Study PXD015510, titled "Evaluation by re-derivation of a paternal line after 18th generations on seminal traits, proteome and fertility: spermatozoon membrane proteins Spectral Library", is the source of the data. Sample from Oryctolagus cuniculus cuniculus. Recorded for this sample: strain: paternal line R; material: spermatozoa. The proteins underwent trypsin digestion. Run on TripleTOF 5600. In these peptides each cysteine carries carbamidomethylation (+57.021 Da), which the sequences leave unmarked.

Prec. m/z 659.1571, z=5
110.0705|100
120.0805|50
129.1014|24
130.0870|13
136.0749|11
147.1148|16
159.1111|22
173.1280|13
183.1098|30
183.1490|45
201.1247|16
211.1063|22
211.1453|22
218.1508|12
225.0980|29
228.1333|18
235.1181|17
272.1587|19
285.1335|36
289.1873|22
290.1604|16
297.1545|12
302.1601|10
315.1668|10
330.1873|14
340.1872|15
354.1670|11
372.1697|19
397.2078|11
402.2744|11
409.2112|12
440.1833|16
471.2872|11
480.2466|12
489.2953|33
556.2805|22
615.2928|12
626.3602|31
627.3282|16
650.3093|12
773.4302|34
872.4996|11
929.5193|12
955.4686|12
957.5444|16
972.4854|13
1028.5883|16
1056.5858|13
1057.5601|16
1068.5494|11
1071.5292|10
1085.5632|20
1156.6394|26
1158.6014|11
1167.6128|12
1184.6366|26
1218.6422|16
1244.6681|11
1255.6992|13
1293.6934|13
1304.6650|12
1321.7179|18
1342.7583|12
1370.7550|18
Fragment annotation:
* 110.0705 = imm. H
* 120.0805 = imm. F
* 129.1014 = y1-18
* 130.0870 = y1-17
* 147.1148 = y1
* 183.1490 = int. PL-28
* 201.1247 = y2-17
* 211.1063 = b2-17
* 211.1453 = int. PL
* 218.1508 = y2
* 225.0980 = int. HS
* 228.1333 = b2
* 235.1181 = int. HP
* 272.1587 = y3-17
* 285.1335 = int. FH
* 289.1873 = y3
* 297.1545 = b3-18
* 315.1668 = b3
* 340.1872 = int. PIE
* 372.1697 = int. FHS
* 397.2078 = b4-17
* 402.2744 = y4
* 471.2872 = y5-18
* 489.2953 = y5
* 626.3602 = y6
* 773.4302 = y7
* 872.4996 = y8
* 1056.5858 = y10-18
* 1057.5601 = y10-17
* 1218.6422 = y12
Top hit: LNSVQNSERPLFLVHPIEGSTTVFHSLAAK
Confidence in the match: high, 90%
Calculated monoisotopic mass: 3290.7412 Da | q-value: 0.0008 | Organism: Oryctolagus cuniculus | Precursor neutral mass: 3290.749 Da | Order not fixed by the main ion series: L1-N2, V4-E18, G19-T22